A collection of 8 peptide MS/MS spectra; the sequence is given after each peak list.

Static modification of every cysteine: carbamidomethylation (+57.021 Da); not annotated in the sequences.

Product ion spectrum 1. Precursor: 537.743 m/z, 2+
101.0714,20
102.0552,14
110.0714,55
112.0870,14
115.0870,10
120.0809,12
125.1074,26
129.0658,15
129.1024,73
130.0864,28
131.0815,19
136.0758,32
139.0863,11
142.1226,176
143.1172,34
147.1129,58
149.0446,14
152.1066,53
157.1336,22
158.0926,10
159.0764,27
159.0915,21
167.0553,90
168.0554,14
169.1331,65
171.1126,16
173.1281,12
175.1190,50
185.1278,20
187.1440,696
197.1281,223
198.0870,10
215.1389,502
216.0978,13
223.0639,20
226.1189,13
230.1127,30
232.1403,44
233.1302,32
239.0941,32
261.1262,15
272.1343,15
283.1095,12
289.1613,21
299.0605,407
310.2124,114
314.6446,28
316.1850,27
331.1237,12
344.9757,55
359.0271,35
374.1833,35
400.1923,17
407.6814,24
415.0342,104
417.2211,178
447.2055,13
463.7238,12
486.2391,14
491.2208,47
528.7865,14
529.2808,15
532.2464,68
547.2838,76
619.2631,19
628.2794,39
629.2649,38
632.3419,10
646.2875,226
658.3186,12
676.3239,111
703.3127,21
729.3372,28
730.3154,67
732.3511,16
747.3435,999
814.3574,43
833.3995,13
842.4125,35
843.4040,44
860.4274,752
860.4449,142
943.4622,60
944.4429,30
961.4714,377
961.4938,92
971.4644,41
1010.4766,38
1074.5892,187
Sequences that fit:
1. M[Oxidation]IWHGSDGR (90%)
Intensity explained: 9%; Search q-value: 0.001
Fragment ions:
| m/z | ion |
|---|---|
| 110.0714 | Imm-H |
| 112.0870 | Imm-R-NH3 |
| 158.0926 | y(1)-NH3 |
| 159.0915 | Imm-W |
| 175.1190 | y(1) |
| 197.1281 | b(2)-CH4SO |
| 232.1403 | y(2) |
| 233.1302 | a(2) |
| 261.1262 | b(2) |
| 314.6446 | y(6) 2+ |
| 407.6814 | y(7) 2+ |
| 447.2055 | b(3) |
| 491.2208 | y(5) |
| 628.2794 | y(6) |
| 814.3574 | y(7) |

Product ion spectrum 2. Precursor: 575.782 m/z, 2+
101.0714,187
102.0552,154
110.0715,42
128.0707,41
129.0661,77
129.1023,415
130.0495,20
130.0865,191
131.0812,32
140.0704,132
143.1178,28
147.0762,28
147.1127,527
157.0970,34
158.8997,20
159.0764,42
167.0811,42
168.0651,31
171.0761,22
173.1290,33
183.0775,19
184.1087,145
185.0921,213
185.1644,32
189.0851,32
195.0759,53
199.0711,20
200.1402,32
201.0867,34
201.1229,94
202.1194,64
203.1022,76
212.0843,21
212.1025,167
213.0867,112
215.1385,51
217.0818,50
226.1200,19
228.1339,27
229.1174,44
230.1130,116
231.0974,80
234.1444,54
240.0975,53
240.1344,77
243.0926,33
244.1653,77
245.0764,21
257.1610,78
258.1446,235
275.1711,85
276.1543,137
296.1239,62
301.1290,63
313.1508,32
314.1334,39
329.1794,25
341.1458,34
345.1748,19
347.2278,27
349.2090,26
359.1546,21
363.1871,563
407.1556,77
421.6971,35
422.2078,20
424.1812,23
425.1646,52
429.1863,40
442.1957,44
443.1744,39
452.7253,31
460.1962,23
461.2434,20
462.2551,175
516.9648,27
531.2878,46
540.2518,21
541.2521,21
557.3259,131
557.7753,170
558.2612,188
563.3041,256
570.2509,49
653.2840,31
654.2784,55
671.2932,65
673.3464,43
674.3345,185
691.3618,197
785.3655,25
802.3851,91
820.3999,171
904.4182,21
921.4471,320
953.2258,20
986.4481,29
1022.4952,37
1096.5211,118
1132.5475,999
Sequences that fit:
1. QTTEQTVSEK (99%)
Intensity explained: 58%; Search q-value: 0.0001
Fragment ions:
| m/z | ion |
|---|---|
| 101.0714 | a(1) |
| 102.0552 | Imm-E |
| 129.1023 | y(1)-H2O |
| 130.0865 | y(1)-NH3 |
| 147.1127 | y(1) |
| 173.1290 | internal TV-CO |
| 185.0921 | internal TT-H2O |
| 189.0851 | internal SE-CO |
| 199.0711 | internal SE-H2O |
| 201.1229 | internal TV |
| 202.1194 | a(2) |
| 203.1022 | internal TT |
| 212.1025 | b(2)-H2O |
| 213.0867 | b(2)-NH3 |
| 217.0818 | internal SE |
| 230.1130 | b(2) |
| 231.0974 | internal TE |
| 258.1446 | y(2)-H2O |
| 276.1543 | y(2) |
| 313.1508 | b(3)-H2O |
| 314.1334 | b(3)-NH3 |
| 329.1794 | internal QTV |
| 341.1458 | internal TEQ-H2O |
| 345.1748 | y(3)-H2O |
| 359.1546 | internal TEQ |
| 363.1871 | y(3) |
| 442.1957 | b(4)-H2O |
| 443.1744 | b(4)-NH3 |
| 462.2551 | y(4) |
| 563.3041 | y(5) |
| 570.2509 | b(5)-H2O |
| 671.2932 | b(6)-H2O |
| 673.3464 | y(6)-H2O |
| 674.3345 | y(6)-NH3 |
| 691.3618 | y(6) |
| 802.3851 | y(7)-H2O |
| 820.3999 | y(7) |
| 904.4182 | y(8)-NH3 |
| 921.4471 | y(8) |
| 986.4481 | b(9)-H2O |
| 1022.4952 | y(9) |

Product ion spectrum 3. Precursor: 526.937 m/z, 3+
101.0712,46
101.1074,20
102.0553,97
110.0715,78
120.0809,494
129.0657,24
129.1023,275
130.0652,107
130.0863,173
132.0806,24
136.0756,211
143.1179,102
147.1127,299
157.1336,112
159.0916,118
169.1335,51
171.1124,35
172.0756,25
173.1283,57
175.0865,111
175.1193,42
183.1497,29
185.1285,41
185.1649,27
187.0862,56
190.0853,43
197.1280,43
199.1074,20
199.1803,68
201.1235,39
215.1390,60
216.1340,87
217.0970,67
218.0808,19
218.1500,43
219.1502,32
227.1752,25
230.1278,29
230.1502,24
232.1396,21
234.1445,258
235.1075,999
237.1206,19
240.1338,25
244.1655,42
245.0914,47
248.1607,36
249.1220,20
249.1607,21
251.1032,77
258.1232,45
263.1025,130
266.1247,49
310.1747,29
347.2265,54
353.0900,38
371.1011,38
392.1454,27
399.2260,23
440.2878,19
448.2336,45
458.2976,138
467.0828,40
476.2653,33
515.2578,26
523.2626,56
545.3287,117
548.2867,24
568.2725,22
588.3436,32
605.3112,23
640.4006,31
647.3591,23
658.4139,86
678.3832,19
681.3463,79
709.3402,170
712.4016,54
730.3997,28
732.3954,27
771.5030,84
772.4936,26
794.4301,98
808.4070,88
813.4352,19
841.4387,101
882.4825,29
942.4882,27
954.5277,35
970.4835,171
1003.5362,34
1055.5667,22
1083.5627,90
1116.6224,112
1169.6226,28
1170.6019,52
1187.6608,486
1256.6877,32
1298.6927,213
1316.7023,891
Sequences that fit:
1. DFEALRLEEELSK (99%)
Intensity explained: 56%; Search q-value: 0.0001
Fragment ions:
| m/z | ion |
|---|---|
| 101.1074 | Imm-K |
| 102.0553 | Imm-E |
| 120.0809 | Imm-F |
| 129.1023 | y(1)-H2O |
| 130.0863 | y(1)-NH3 |
| 147.1127 | y(1) |
| 157.1336 | internal AL-CO |
| 173.1283 | internal LS-CO |
| 185.1285 | internal AL |
| 201.1235 | internal LS |
| 216.1340 | y(2)-H2O |
| 230.1278 | y(4)-NH3 2+ |
| 234.1445 | y(2) |
| 235.1075 | a(2) |
| 245.0914 | b(2)-H2O |
| 263.1025 | b(2) |
| 347.2265 | y(3) |
| 392.1454 | b(3) |
| 476.2653 | y(4) |
| 605.3112 | y(5) |
| 732.3954 | y(12) 2+ |
| 1003.5362 | y(8) |
| 1116.6224 | y(9) |
| 1187.6608 | y(10) |
| 1298.6927 | y(11)-H2O |
| 1316.7023 | y(11) |

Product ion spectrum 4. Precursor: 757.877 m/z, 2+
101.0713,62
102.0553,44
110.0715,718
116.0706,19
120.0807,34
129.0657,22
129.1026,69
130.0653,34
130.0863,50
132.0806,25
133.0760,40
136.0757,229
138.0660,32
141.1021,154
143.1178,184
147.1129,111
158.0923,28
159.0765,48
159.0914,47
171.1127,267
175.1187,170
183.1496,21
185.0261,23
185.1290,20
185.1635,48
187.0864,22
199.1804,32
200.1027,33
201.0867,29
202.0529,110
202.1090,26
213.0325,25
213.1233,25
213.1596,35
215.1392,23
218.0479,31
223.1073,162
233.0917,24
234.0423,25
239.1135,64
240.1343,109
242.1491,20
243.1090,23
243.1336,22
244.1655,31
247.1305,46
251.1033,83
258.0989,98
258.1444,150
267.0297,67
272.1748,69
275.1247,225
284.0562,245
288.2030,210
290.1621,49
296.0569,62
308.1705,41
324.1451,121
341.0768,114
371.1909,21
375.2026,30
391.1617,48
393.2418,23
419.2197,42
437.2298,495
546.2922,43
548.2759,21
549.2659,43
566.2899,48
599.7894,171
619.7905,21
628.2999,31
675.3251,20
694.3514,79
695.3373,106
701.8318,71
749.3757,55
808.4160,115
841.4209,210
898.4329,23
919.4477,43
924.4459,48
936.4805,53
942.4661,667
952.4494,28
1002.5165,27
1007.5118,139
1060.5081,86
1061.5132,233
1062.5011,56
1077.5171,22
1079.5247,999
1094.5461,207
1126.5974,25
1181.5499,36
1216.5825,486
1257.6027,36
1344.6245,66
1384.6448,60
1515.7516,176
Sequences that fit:
1. VASYSAQLEQYQK (99%)
Intensity explained: 23%; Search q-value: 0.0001
Fragment ions:
| m/z | ion |
|---|---|
| 101.0713 | Imm-Q |
| 102.0553 | Imm-E |
| 129.1026 | y(1)-H2O |
| 130.0863 | y(1)-NH3 |
| 136.0757 | Imm-Y |
| 143.1178 | a(2) |
| 147.1129 | y(1) |
| 171.1127 | b(2) |
| 240.1343 | b(3)-H2O |
| 258.1444 | b(3) |
| 371.1909 | internal QLE |
| 549.2659 | y(4)-NH3 |
| 566.2899 | y(4) |
| 695.3373 | y(5) |
| 749.3757 | prec-NH3 2+ |
| 808.4160 | y(6) |
| 919.4477 | y(7)-NH3 |
| 936.4805 | y(7) |
| 1007.5118 | y(8) |
| 1060.5081 | b(10)-NH3 |
| 1077.5171 | b(10) |
| 1094.5461 | y(9) |
| 1257.6027 | y(10) |
| 1344.6245 | y(11) |

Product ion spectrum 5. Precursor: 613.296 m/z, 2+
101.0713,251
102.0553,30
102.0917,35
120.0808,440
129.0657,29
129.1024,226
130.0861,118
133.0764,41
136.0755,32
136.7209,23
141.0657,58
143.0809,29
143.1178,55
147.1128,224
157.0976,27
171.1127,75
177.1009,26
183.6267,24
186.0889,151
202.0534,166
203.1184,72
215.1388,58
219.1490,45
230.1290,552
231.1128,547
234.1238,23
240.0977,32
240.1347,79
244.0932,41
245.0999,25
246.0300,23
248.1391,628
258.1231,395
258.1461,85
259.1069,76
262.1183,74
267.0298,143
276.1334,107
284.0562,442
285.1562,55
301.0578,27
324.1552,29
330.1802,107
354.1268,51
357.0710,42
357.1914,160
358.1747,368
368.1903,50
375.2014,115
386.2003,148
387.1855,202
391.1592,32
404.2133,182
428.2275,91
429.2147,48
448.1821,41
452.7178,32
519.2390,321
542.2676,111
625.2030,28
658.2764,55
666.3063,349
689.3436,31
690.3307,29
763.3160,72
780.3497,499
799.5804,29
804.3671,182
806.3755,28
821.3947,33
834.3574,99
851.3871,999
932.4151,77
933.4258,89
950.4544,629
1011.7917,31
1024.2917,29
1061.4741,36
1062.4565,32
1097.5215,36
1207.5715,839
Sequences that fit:
1. QFVANFDQEK (99%)
Intensity explained: 60%; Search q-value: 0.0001
Fragment ions:
| m/z | ion |
|---|---|
| 101.0713 | a(1) |
| 102.0553 | Imm-E |
| 120.0808 | Imm-F |
| 129.1024 | y(1)-H2O |
| 130.0861 | y(1)-NH3 |
| 143.1178 | internal VA-CO |
| 147.1128 | y(1) |
| 171.1127 | internal VA |
| 234.1238 | internal NF-CO |
| 244.0932 | internal DQ |
| 248.1391 | a(2) |
| 258.1231 | b(2)-H2O |
| 258.1461 | y(2)-H2O |
| 259.1069 | b(2)-NH3 |
| 262.1183 | internal NF |
| 276.1334 | b(2) |
| 285.1562 | internal VAN |
| 357.1914 | b(3)-H2O |
| 358.1747 | b(3)-NH3 |
| 375.2014 | b(3) |
| 386.2003 | y(3)-H2O |
| 387.1855 | y(3)-NH3 |
| 391.1592 | internal FDQ |
| 404.2133 | y(3) |
| 428.2275 | b(4)-H2O |
| 429.2147 | b(4)-NH3 |
| 448.1821 | internal ANFD |
| 519.2390 | y(4) |
| 542.2676 | b(5)-H2O |
| 666.3063 | y(5) |
| 689.3436 | b(6)-H2O |
| 763.3160 | y(6)-NH3 |
| 780.3497 | y(6) |
| 804.3671 | b(7)-H2O |
| 834.3574 | y(7)-NH3 |
| 851.3871 | y(7) |
| 932.4151 | b(8)-H2O |
| 933.4258 | b(8)-H2O iso1 |
| 1061.4741 | b(9)-H2O |
| 1062.4565 | b(9)-NH3 |
| 1097.5215 | y(9) |

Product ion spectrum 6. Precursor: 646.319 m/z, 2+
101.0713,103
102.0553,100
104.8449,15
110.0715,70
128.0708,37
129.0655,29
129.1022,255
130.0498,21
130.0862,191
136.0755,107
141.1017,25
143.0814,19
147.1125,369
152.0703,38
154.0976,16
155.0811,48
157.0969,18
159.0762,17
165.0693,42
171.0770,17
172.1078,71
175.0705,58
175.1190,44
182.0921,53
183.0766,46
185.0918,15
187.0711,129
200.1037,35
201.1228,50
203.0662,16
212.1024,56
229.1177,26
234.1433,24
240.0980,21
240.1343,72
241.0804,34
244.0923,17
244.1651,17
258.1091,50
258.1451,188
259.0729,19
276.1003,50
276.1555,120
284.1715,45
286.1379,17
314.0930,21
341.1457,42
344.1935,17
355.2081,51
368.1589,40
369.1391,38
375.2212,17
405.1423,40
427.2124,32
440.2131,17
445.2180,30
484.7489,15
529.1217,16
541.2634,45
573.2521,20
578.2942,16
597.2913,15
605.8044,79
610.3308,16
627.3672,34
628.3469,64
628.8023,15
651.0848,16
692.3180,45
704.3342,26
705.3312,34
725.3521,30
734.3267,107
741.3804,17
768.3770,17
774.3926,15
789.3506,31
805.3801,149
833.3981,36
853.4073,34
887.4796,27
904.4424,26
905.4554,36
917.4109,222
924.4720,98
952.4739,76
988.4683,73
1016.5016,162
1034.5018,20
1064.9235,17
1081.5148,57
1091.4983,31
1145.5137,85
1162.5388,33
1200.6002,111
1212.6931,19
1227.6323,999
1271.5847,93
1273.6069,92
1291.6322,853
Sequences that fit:
1. M[Oxidation]QELRDQVEK (99%)
Intensity explained: 40%; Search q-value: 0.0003
Fragment ions:
| m/z | ion |
|---|---|
| 101.0713 | Imm-Q |
| 102.0553 | Imm-E |
| 129.1022 | y(1)-H2O |
| 130.0862 | y(1)-NH3 |
| 147.1125 | y(1) |
| 212.1024 | b(2)-CH4SO |
| 258.1451 | y(2)-H2O |
| 259.0729 | b(2)-NH3 |
| 276.1003 | b(2) |
| 276.1555 | y(2) |
| 341.1457 | b(3)-CH4SO |
| 375.2212 | y(3) |
| 405.1423 | b(3) |
| 610.3308 | b(5)-CH4SO |
| 725.3521 | b(6)-CH4SO |
| 789.3506 | b(6) |
| 853.4073 | b(7)-CH4SO |
| 887.4796 | y(7) |
| 917.4109 | b(7) |
| 1145.5137 | b(9) |
| 1291.6322 | prec |

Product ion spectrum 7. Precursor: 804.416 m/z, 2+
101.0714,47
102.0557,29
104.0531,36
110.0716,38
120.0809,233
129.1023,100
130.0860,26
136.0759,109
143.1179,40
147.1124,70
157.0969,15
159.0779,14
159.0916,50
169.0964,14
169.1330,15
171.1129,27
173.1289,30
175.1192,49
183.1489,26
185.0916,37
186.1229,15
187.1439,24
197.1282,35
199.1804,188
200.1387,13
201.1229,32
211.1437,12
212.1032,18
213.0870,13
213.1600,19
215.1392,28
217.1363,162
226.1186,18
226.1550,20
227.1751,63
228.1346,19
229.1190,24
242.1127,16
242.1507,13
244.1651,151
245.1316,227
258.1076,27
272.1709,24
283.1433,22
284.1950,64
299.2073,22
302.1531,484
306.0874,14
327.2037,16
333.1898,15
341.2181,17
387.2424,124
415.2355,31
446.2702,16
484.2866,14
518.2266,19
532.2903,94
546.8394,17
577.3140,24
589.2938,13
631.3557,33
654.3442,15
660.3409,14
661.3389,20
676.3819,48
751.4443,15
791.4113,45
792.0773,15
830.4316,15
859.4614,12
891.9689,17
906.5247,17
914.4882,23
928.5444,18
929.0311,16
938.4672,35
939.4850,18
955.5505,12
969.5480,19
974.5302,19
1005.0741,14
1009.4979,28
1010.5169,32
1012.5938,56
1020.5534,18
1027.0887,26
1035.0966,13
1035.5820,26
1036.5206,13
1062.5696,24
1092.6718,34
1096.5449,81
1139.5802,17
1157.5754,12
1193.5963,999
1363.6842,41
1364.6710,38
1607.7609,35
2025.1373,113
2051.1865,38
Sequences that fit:
1. MLGLPSAFDVMLTGR (99%)
Intensity explained: 57%; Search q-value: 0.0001
Fragment ions:
| m/z | ion |
|---|---|
| 104.0531 | Imm-M |
| 120.0809 | Imm-F |
| 143.1179 | internal LG-CO |
| 157.0969 | internal PS-CO |
| 159.0779 | internal SA |
| 171.1129 | internal LG |
| 175.1192 | y(1) |
| 183.1489 | internal LP-CO |
| 185.0916 | internal PS |
| 187.1439 | internal LT-CO |
| 197.1282 | internal LT-H2O |
| 211.1437 | internal LP |
| 215.1392 | internal LT |
| 217.1363 | a(2) |
| 245.1316 | b(2) |
| 284.1950 | internal LGL |
| 302.1531 | b(3) |
| 333.1898 | y(3) |
| 387.2424 | a(4) |
| 415.2355 | b(4) |
| 446.2702 | y(4) |
| 518.2266 | internal PSAFD |
| 577.3140 | y(5) |
| 676.3819 | y(6) |
| 791.4113 | y(7) |
| 938.4672 | y(8) |
| 1009.4979 | y(9) |
| 1096.5449 | y(10) |
| 1193.5963 | y(11) |
| 1363.6842 | y(13) |

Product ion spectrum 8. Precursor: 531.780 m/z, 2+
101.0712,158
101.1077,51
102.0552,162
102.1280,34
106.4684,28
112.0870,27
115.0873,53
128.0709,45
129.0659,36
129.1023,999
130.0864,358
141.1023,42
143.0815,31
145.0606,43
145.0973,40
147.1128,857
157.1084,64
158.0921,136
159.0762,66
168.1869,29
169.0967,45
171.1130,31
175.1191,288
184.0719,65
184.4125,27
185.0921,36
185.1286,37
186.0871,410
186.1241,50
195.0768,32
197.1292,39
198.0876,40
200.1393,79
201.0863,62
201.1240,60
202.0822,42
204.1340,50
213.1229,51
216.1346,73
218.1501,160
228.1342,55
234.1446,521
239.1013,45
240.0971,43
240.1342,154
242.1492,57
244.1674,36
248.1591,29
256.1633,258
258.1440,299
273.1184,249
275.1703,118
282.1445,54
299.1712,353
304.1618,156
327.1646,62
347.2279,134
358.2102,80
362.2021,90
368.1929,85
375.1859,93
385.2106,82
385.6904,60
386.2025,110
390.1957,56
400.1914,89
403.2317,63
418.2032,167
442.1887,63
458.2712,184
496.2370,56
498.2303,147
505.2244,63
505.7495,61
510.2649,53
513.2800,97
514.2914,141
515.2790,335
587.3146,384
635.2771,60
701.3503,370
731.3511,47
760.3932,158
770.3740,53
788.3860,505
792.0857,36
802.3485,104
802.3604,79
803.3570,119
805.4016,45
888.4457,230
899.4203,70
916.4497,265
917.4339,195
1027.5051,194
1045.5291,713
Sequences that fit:
1. RTTVENSQK (99%)
Intensity explained: 41%; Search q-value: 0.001
Fragment ions:
| m/z | ion |
|---|---|
| 101.0712 | Imm-Q |
| 101.1077 | Imm-K |
| 102.0552 | Imm-E |
| 112.0870 | Imm-R-NH3 |
| 129.1023 | y(1)-H2O |
| 130.0864 | y(1)-NH3 |
| 147.1128 | y(1) |
| 258.1440 | y(2)-NH3 |
| 275.1703 | y(2) |
| 362.2021 | y(3) |
| 385.6904 | b(7)-H2O 2+ |
| 458.2712 | b(4) |
| 587.3146 | b(5) |
| 701.3503 | b(6) |
| 760.3932 | a(7) |
| 770.3740 | b(7)-H2O |
| 788.3860 | b(7) |
| 805.4016 | y(7) |
| 888.4457 | y(8)-H2O |
| 899.4203 | b(8)-NH3 |
| 916.4497 | b(8) |

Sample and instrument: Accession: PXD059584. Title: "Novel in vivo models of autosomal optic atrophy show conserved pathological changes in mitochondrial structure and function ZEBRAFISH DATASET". Material from Danio rerio was analysed. 25 larval heads lysed in LYSE buffer with beads and sonication; iST kit (PreOmics) digestion; C18 nano-LC (Ultimate 3000 RSLCnano) on Q Exactive, HCD; MaxQuant label-free quantification. Digestion protease: trypsin. For these measurements the instrument was Q Exactive. These are deconvoluted peaks, so an ion of higher charge, the precursor included, can appear at its 1+ m/z.